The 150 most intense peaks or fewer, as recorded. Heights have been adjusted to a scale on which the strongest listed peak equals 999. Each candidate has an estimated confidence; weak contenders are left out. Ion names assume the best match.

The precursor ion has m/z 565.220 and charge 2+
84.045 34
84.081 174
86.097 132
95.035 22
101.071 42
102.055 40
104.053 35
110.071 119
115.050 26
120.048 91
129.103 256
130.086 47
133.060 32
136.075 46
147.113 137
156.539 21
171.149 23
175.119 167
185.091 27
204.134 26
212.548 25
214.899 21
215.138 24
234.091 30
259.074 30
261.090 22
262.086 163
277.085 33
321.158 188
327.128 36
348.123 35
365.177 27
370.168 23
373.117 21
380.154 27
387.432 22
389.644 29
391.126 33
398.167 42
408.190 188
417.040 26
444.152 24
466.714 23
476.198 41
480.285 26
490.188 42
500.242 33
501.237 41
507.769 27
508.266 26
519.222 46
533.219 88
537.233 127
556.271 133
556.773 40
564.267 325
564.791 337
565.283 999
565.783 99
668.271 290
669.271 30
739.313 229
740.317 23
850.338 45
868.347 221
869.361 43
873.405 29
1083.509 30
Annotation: 147.113 [y1], 321.158 [y2], 408.190 [y3], 537.233 [y4], 668.271 [y5], 739.313 [y6], 868.347 [y7], 115.050 [b2], 262.086 [b3], 391.126 [b4], 129.103 [y1-H2O], 130.086 [y1-NH3], 519.222 [y4-H2O], 850.338 [y7-H2O], 327.128 [b4-CH4SO], 373.117 [b4-H2O], 398.167 [b5-CH4SO], 444.152 [b5-H2O], 234.091 [a3], 533.219 [precursor-CH4SO^2], 259.074 [int M(+15.99)E-H2O], 261.090 [int ME], 277.085 [int M(+15.99)E], 348.123 [int M(+15.99)EA], 84.045 [imm. E-H2O], 84.081 [imm. K-NH3], 102.055 [imm. E], 104.053 [imm. M], 669.271 [y5 iso1], 740.317 [y6 iso1]
Top candidate: GGM(+15.99)EAMESC(+71.04)K - 90%
Modified residues: oxidation on M3 and propionamide on C9 | Formula: C42H72N12O18S3 | Calculated mass: 1128.4250 Da | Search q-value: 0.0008 | Source protein: RNA N(6)-adenosine-methyltransferase METTL16 (Mettl16, Q9CQG2) | Protein positions: 472-481 | Observed mass: 1128.425 Da | Order taken from the database: none

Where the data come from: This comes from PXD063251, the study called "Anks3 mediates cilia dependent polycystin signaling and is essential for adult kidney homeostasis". The sample is from Mus musculus. Anti-Anks3 immunoprecipitation with Protein G magnetic beads; SDS-PAGE, 75 kDa band excised, in-gel reduction, alkylation and trypsin digestion; nanoACQUITY C18 nanoLC, Orbitrap HCD MS/MS, label-free quantitation, triplicate injections. Recorded for this sample: strain: Pkd1 flox/flox; Pax8rtTA; TetOCre; material: primary kidney cell culture; extract: anti-Anks3 immunoprecipitate, 75 kDa gel band. The proteins were cleaved with trypsin. Spectra from Q Exactive Plus.